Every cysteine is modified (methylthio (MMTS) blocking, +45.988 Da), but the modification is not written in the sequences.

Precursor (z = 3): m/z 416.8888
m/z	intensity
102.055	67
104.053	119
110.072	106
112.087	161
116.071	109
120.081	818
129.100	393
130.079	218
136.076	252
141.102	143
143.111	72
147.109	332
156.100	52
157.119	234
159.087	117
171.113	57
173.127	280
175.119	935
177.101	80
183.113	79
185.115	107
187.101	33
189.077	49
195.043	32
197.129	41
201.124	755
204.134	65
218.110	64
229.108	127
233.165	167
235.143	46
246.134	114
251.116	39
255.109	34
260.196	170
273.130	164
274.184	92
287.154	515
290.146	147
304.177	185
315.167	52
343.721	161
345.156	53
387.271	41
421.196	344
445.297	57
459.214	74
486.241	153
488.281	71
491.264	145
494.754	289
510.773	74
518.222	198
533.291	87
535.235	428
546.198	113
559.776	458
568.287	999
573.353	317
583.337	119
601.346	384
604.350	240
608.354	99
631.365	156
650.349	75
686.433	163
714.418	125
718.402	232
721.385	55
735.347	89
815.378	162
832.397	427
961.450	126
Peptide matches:
1. LFRPSLNMDR (0.99)
Modifications: none; Theoretical neutral mass: 1247.6445 Da; Matched intensity: 53%; Bond coverage: 8 of 9; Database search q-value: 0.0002; Protein's organism: Gallus gallus; Neutral mass: 1247.645 Da; Order not shown by the fragments: N7-M8
Fragment assignments:
* 104.053 = imm M
* 112.087 = imm R-NH3
* 120.081 = imm F
* 173.127 = internal SL-CO
* 175.119 = y1
* 183.113 = internal SL-H2O
* 201.124 = internal SL
* 233.165 = a2
* 290.146 = y2
* 304.177 = internal FR
* 315.167 = internal SLN
* 486.241 = y8-NH3²⁺
* 494.754 = y8²⁺
* 535.235 = y4
* 559.776 = y9-NH3²⁺
* 568.287 = y9²⁺
* 573.353 = a5
* 583.337 = b5-H2O
* 601.346 = b5
* 735.347 = y6
* 815.378 = y7-NH3
* 832.397 = y7

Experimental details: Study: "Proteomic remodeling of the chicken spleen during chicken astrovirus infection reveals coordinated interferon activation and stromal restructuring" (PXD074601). Sample from Gallus gallus. The protease used was trypsin. Acquisition was done on Q Exactive.